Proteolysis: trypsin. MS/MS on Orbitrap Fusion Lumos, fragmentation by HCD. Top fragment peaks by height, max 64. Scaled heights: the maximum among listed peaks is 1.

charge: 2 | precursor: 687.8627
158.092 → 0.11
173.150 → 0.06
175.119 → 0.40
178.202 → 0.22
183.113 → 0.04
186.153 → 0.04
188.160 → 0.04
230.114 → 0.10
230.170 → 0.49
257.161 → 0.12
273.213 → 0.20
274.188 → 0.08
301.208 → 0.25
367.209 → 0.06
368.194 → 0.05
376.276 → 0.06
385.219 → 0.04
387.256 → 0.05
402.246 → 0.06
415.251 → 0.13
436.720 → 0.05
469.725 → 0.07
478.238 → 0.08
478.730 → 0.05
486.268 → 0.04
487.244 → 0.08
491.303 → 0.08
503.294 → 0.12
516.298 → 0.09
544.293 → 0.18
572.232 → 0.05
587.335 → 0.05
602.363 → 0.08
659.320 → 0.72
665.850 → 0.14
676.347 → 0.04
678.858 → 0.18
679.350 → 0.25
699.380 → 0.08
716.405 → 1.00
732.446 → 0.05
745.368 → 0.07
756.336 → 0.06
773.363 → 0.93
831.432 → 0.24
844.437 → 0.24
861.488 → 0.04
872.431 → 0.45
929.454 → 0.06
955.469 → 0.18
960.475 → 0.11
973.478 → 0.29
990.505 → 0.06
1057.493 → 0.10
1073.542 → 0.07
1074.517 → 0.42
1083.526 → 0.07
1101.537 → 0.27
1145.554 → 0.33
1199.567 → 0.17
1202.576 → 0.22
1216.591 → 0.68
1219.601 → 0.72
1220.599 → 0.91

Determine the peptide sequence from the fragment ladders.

The precursor sits at m/z 687.8627 with charge 2+, so the neutral mass is 1373.711 Da.

Here is the y series, read from the C-terminus and starting from water plus a proton (19.018):
y1 175.119: +156.101 = R
y2 274.188: +99.069 = V
y3 402.246: +128.058 = Q
y4 503.294: +101.048 = T
y5 602.363: +99.069 = V
y6 716.405: +114.042 = N
y7 831.432: +115.027 = D
y8 960.475: +129.043 = E
y9 1074.517: +114.042 = N
Subtract the last y ion from the whole peptide (MH+): 300.20 = A with the terminal +229.16

b ions, from the N-terminus, starting at a proton (1.007):
b1 301.208: +300.201 = A with the terminal +229.16
b2 415.251: +114.043 = N
b3 544.293: +129.042 = E
b4 659.320: +115.027 = D
b5 773.363: +114.043 = N
b6 872.431: +99.068 = V
b7 973.478: +101.047 = T
b8 1101.537: +128.059 = Q
What remains between the final b ion and the whole peptide (MH+, less water)? 255.17 = a gap that fits R + V (order open)

matched_peptide = [TMT6plex]-ANEDNVTQVR; calculated_mass = 1373.710 Da.

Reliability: confident, 99%
Interpreted peaks: [(175.119, "y1"), (274.188, "y2"), (402.246, "y3"), (503.294, "y4"), (602.363, "y5"), (716.405, "y6"), (831.432, "y7"), (960.475, "y8"), (1074.517, "y9"), (301.208, "b1"), (415.251, "b2"), (544.293, "b3"), (659.320, "b4"), (773.363, "b5"), (872.431, "b6"), (973.478, "b7"), (1101.537, "b8"), (158.092, "y1-NH3"), (257.161, "y2-NH3"), (385.219, "y3-NH3"), (486.268, "y4-NH3"), (699.380, "y6-NH3"), (1057.493, "y9-NH3"), (756.336, "b5-NH3"), (955.469, "b7-H2O"), (1083.526, "b8-H2O"), (273.213, "a1"), (387.256, "a2"), (516.298, "a3"), (745.368, "a5"), (844.437, "a6"), (1073.542, "a8"), (678.858, "prec-H2O^2"), (679.350, "prec-NH3^2"), (230.114, "internal TQ"), (230.170, "intact tag")]